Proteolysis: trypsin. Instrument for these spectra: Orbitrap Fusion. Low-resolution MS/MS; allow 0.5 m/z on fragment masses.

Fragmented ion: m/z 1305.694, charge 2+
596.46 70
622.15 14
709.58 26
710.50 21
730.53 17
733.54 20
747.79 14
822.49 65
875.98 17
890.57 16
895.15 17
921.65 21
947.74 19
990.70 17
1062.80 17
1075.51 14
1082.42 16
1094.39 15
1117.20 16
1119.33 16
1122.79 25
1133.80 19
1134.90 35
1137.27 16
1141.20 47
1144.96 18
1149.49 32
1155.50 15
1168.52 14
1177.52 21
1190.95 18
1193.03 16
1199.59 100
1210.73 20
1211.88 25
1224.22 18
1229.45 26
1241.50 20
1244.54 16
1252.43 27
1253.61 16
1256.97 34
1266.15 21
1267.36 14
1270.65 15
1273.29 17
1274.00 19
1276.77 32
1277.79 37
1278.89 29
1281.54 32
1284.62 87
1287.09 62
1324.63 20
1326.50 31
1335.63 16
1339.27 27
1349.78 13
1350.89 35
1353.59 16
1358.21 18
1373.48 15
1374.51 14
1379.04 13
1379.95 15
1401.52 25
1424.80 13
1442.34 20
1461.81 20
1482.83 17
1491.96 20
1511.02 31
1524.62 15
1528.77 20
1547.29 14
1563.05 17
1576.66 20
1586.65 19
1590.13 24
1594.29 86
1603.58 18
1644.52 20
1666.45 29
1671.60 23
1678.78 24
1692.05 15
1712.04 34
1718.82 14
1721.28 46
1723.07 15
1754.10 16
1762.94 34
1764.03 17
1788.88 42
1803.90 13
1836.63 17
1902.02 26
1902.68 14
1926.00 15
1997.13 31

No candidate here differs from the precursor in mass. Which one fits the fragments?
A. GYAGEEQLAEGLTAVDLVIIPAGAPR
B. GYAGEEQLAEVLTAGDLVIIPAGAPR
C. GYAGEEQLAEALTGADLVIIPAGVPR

C; GYAGEEQLAEALTGADLVIIPAGVPR. Tally of matched b and y ions: 4 for A, 5 for B and 17 for C.

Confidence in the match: confident
Marked peaks: y6 at 596.46, y7 at 709.58, y8 at 822.49, y9 at 921.65, y13 at 1277.79, y13 13C at 1278.89, b15 at 1461.81, y15 at 1491.96, y16 at 1563.05, b16 at 1576.66, y17 at 1692.05, y18 at 1762.94, y18 13C at 1764.03, b18 at 1788.88, b19 at 1902.02